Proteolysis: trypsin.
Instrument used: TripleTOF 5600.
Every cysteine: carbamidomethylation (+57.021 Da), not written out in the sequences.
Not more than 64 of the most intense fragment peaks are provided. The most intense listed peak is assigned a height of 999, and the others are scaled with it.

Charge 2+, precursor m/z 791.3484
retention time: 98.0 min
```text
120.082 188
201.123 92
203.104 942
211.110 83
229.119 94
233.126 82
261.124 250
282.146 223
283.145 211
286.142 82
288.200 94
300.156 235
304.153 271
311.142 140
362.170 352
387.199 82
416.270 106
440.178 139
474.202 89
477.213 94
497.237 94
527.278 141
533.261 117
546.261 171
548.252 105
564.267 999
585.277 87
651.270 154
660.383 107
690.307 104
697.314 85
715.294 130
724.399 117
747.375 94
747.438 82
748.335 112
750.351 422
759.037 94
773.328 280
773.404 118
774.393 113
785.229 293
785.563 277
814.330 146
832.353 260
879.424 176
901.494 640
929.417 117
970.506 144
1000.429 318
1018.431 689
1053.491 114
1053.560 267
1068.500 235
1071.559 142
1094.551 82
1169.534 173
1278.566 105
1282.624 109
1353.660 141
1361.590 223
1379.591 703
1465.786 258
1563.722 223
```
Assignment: FYEAGTYWPYTPS (confidence 99%)
Mods: none
Chemical formula: C78H96N14O22
Calculated mass: 1580.6824 Da
Precursor error: -0.1 ppm
Share of listed intensity explained: 51%
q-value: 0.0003
Measured neutral mass: 1580.682 Da
Peak annotations: y(2) (203.104), y(3) (304.153), y(5) (564.267), y(6) (750.351), b(2) (311.142), b(3) (440.178), b(7) (832.353), b(8) (1018.431), b(10) (1278.566), b(11) (1379.591), y(3)-H2O (286.142), y(5)-H2O (546.261), b(6)-H2O (651.270), b(7)-H2O (814.330), b(8)-H2O (1000.429), b(11)-H2O (1361.590), a(2) (283.145), PY internal (261.124), PYT internal (362.170), TYWP internal (548.252), imm. F (120.082)